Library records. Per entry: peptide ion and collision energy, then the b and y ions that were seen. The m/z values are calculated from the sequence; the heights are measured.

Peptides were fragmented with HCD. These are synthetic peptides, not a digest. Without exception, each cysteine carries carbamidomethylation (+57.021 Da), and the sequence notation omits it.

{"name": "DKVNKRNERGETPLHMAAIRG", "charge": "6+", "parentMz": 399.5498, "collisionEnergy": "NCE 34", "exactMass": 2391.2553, "peak_list": [[232.140,976,"y2"],[244.129,107,"b2"],[309.673,27,"y6++"],[343.198,77,"b3"],[345.224,1000,"y3"],[356.199,26,"y10+++"],[371.222,74,"b6++"],[378.203,459,"y7++"],[416.262,661,"y4"],[428.243,45,"b7++"],[434.745,107,"y8++"],[442.901,169,"b11+++"],[457.241,38,"b4"],[470.254,95,"y13+++"],[476.583,528,"b12+++"],[483.271,133,"y9++"],[487.299,978,"y5"],[492.765,104,"b8++"],[508.934,224,"b13+++"],[513.268,105,"y14+++"],[533.795,51,"y10++"],[546.629,234,"b14+++"],[570.815,130,"b9++"],[585.336,62,"b5"],[592.315,96,"b15+++"],[618.339,500,"y6"],[714.371,204,"b12++"],[755.398,82,"y7"],[819.440,363,"b14++"]]}

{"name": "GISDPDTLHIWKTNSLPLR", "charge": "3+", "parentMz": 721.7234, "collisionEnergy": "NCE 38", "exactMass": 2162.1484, "peak_list": [[171.113,339,"b2"],[175.119,220,"y1"],[258.145,71,"b3"],[373.172,19,"b4"],[385.256,271,"y3"],[464.782,17,"y8++"],[498.340,80,"y4"],[585.372,117,"y5"],[614.364,19,"y10++"],[682.893,191,"y11++"],[699.415,187,"y6"],[789.959,113,"y13++"],[800.462,479,"y7"],[847.473,56,"y14++"],[895.999,355,"y15++"],[928.557,394,"y8"],[997.029,64,"y17++"],[1114.637,1000,"y9"],[1227.721,491,"y10"],[1364.780,211,"y11"],[1477.864,20,"y12"]]}

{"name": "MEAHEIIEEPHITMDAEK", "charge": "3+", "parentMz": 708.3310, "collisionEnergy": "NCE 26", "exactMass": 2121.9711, "peak_list": [[147.113,204,"y1"],[261.090,165,"b2"],[276.155,71,"y2"],[332.127,56,"b3"],[347.193,251,"y3"],[462.219,34,"y4"],[469.186,154,"b4"],[472.729,109,"y8++"],[521.255,1000,"y9++"],[541.745,40,"b9++"],[585.777,127,"y10++"],[593.260,36,"y5"],[598.229,119,"b5"],[650.298,53,"y11++"],[658.801,354,"b11++"],[694.308,324,"y6"],[706.840,181,"y12++"],[711.313,192,"b6"],[715.343,115,"b12++"],[763.382,289,"y13++"],[765.867,32,"b13++"],[807.392,277,"y7"],[824.397,133,"b7"],[827.903,302,"y14++"],[888.900,295,"b15++"],[896.433,207,"y15++"],[924.419,192,"b16++"],[931.951,132,"y16++"],[944.451,82,"y8"],[953.440,221,"b8"],[988.940,162,"b17++"],[996.473,65,"y17++"],[1041.503,161,"y9"],[1082.482,359,"b9"],[1412.673,37,"y12"]]}

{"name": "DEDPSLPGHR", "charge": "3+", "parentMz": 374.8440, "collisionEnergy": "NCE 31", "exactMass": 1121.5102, "peak_list": [[156.593,8,"y2++"],[175.119,215,"y1"],[233.630,267,"y4++"],[245.077,169,"b2"],[290.172,27,"y5++"],[312.178,52,"y2"],[360.104,116,"b3"],[369.199,209,"y3"],[382.214,78,"y7++"],[457.157,24,"b4"],[466.252,1000,"y4"],[544.189,23,"b5"],[579.336,101,"y5"],[666.368,183,"y6"]]}